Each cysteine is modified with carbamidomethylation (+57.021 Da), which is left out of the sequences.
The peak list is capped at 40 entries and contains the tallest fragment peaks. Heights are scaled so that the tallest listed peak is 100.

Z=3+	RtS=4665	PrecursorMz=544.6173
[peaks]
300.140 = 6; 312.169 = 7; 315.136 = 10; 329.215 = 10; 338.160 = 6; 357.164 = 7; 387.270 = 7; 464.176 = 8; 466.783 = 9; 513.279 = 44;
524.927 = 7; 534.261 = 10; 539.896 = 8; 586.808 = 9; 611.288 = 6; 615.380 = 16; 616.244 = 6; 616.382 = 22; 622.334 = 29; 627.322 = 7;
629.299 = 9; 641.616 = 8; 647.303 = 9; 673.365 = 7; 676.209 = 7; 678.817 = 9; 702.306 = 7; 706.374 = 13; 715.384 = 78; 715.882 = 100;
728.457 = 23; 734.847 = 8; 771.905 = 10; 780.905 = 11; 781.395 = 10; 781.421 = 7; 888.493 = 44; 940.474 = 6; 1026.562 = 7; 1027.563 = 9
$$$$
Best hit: AMSVAFHCLLDLVR (confidence 99%)
Calculated mass: 1630.8324 Da
Precursor error: -1.4 ppm
Species: Homo sapiens
Termini: one end was not made by the enzyme
Order not fixed by the main ion series: S3-V4, L10-D11, L12-R14
What each peak is:
387.270: y3+ +LVR
615.380: y5+ +LD
728.457: y6+ +L
888.493: y7+ +C
513.279: y8++ +H
586.808: y9++ +F
622.334: y10++ +A
715.384: y12++ +SV
780.905: y13++ +M
706.374: y12-H2O++
771.905: y13-H2O++
715.882: y12++ 13C

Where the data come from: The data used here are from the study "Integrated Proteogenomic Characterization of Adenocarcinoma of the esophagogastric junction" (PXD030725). The sample analysed here came from Homo sapiens. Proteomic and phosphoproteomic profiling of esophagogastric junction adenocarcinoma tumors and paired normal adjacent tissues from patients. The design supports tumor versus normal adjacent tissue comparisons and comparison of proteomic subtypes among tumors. Sample conditions: material: esophagogastric junction tissue. The digestion used trypsin. Mass spectrometer used: autoflex.